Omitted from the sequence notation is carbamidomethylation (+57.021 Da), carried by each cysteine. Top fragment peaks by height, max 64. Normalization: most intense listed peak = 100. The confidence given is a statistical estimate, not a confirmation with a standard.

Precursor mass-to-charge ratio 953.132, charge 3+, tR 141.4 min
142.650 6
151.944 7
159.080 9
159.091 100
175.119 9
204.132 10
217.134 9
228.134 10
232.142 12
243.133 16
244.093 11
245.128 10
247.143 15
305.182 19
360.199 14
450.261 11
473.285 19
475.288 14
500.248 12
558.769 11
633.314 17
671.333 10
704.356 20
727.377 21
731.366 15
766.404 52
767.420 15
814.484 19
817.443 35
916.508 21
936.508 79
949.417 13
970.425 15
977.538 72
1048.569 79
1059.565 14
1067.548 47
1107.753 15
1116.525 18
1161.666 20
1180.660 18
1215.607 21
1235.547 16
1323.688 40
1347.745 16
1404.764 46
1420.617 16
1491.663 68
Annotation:
204.132	y2
305.182	y3
475.288	y5
766.404	y7
936.508	y9
1067.548	y10
247.143	b2
1420.617	b11
1491.663	b12
159.091	imm(W)
Best hit: FVFEPGHQYEWAWLMGLYQGLTGK
Est. probability: 0.90
Modified residues: none
Chemical formula: C138H189N31O34S
Calculated mass: 2856.3734 Da
Cleavages seen: 9 of 23
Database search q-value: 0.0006
Stretches of unproven order: F1-V2, F3-W11, W13-L14, G16-L17, Y18-Q19, G20-L21, G23-K24

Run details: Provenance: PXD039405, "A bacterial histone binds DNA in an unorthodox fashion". The peptides come from proteins digested with trypsin. Fragmentation used: HCD.